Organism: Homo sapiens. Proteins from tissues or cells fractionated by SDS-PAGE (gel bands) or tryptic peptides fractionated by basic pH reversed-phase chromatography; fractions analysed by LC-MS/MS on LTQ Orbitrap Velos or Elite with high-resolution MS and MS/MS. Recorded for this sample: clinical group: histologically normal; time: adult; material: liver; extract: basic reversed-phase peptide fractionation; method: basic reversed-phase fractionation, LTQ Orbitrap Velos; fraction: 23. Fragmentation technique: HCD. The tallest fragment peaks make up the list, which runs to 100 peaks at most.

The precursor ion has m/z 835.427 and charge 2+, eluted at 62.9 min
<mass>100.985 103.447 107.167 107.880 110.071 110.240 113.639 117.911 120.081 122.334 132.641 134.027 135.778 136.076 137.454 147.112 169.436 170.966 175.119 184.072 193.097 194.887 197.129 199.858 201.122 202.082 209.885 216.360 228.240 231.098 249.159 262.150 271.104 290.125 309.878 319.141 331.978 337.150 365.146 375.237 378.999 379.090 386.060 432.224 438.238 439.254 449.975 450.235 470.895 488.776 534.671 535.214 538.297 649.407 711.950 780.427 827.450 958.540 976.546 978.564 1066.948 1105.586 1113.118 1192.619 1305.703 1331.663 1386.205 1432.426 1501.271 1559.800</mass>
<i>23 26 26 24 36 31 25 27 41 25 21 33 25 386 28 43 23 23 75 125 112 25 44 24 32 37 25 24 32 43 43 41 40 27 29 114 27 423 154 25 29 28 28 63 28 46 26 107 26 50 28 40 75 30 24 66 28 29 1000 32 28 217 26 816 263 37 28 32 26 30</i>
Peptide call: GSGYISEPVLEYLSR (prob. 99%)
Modified residues: none
Formula: C75H116N18O25
Calculated monoisotopic mass: 1668.8359 Da
Cleavages seen: 10 of 14
Source protein: Alpha-aminoadipic semialdehyde synthase, mitochondrial (AASS, Q9UDR5)
Observed mass: 1668.839 Da
Order not shown by the fragments: G1-G3, P8-V9, L10-E11
Ion assignments: immonium Y = 136.076; y1 = 175.119; b3-H2O = 184.072; PV internal = 197.129; IS internal = 201.122; b3 = 202.082; y2 = 262.150; a4 = 337.150; b4 = 365.146; y3 = 375.237; EPVL internal = 439.254; y8++ = 488.776; y4 = 538.297; y6 = 780.427; y8-H2O = 958.540; y8 = 976.546; y9 = 1105.586; y10 = 1192.619; y11 = 1305.703